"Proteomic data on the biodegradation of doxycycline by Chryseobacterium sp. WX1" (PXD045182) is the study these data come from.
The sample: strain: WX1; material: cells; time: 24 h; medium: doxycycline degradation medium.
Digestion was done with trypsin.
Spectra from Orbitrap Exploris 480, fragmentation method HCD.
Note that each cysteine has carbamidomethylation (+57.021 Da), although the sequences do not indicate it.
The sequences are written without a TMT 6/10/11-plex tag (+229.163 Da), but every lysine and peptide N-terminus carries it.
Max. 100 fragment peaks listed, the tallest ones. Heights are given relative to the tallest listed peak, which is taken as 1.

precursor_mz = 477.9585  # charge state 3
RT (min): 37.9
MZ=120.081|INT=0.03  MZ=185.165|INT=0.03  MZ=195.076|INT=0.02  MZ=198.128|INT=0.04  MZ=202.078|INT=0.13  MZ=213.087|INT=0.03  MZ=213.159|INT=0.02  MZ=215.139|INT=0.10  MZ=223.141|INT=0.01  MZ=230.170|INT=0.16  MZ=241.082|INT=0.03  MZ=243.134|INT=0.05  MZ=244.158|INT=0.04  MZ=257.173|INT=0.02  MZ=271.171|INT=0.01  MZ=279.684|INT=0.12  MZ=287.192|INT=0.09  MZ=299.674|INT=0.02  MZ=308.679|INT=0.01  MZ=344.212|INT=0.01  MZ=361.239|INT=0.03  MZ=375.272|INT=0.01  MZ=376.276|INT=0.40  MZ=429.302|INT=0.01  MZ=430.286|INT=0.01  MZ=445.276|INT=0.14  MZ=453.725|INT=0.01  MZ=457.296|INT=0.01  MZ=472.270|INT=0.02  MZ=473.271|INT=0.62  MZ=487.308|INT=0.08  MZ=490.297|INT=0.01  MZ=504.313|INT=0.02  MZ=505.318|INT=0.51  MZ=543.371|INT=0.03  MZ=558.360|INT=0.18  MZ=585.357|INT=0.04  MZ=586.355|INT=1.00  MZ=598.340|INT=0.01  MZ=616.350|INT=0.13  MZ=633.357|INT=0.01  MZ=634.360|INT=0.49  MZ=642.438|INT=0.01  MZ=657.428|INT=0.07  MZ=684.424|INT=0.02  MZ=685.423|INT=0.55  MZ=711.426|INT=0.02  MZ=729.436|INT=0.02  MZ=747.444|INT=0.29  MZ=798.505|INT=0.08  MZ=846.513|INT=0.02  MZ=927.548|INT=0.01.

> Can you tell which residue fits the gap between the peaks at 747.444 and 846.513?
The interval measures 99.069 and matches valine (V), residue mass 99.068.

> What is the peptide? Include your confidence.
GWIVLEEK [0.99]

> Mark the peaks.
internal IV-CO (185.165), internal IV (213.159), internal LE-CO (215.139), whole tag (230.170), internal LE (243.134), y2-H2O++ (244.158), b1 (287.192), y3-H2O++ (308.679), y1 (376.276), a2 (445.276), b2 (473.271), y2-H2O (487.308), y2 (505.318), a3 (558.360), b3 (586.355), y3-H2O (616.350), y3 (634.360), a4 (657.428), b4 (685.423), y4-H2O (729.436), y4 (747.444), b5 (798.505), y5 (846.513), b6 (927.548)